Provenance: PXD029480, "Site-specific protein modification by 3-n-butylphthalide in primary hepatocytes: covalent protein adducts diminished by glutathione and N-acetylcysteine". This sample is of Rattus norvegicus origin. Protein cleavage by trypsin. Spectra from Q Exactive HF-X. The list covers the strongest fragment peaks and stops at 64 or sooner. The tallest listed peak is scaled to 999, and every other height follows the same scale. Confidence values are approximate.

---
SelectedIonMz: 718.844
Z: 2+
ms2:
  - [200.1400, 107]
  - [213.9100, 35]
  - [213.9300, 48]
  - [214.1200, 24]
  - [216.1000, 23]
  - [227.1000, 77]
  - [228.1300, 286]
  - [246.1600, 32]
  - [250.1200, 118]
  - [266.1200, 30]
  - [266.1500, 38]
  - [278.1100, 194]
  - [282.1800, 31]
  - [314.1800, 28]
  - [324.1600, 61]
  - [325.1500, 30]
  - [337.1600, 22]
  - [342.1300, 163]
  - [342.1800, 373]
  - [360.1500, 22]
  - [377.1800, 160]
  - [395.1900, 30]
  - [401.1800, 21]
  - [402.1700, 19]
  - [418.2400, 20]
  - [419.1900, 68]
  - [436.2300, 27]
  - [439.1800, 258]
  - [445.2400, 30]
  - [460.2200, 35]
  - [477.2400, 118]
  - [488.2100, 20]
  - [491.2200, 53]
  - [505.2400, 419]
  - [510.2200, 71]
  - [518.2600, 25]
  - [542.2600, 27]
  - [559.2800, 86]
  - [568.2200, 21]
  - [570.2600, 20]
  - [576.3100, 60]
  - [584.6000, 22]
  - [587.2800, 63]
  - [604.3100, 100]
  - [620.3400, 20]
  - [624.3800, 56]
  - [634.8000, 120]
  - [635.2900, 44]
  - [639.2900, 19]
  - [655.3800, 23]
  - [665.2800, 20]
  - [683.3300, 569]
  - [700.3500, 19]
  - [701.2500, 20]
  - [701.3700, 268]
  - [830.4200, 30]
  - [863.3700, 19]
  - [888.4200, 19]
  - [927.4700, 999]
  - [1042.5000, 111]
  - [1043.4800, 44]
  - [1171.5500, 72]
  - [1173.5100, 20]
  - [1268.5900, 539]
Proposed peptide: APPEDPEPWSGVR
Match probability: 99%
Molecular formula: C64H93N17O21
Theoretical neutral mass: 1435.6732 Da
Bonds covered: 9 of 12
Precursor neutral mass: 1435.673 Da
Marked peaks: b3 = 266.1500, y3-NH3 = 314.1800, PED internal = 342.1300, y6-H2O²⁺ = 342.1800, b4-H2O = 377.1800, b4 = 395.1900, y4 = 418.2400, PPED internal = 439.1800, b5 = 510.2200, y5 = 604.3100, y11²⁺ = 634.8000, PPEDPE internal = 665.2800, y12²⁺ = 683.3300, y6 = 701.3700, y7 = 830.4200, y8 = 927.4700, y9 = 1042.5000, y10 = 1171.5500, y11 = 1268.5900